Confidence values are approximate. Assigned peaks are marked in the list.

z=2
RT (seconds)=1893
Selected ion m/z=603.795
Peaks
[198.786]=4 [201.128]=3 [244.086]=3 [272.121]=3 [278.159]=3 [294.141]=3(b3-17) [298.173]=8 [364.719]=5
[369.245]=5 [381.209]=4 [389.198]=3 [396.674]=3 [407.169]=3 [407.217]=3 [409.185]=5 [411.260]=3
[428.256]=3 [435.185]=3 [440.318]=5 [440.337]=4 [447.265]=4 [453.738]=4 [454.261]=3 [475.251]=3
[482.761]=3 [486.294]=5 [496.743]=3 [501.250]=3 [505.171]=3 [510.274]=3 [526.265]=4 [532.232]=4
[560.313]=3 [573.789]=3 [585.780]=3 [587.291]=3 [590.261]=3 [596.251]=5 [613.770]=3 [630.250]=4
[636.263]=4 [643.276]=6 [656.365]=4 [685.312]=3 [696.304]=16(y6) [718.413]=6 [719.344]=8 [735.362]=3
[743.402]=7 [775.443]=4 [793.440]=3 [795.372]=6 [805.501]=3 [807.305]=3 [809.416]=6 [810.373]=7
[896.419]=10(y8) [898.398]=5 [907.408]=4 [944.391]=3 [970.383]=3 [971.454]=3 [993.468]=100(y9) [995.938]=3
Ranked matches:
#1 NVPSLTMQ[Deamidated]GMK 30%
#2 none of these 70%

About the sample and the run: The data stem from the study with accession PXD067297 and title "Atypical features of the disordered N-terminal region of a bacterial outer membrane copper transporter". Material from Caulobacter vibrioides NA1000 was analysed. Recorded for this sample: strain: NA1000; medium: PYE. The enzyme used for digestion was trypsin. Instrument for these spectra: timsTOF Pro.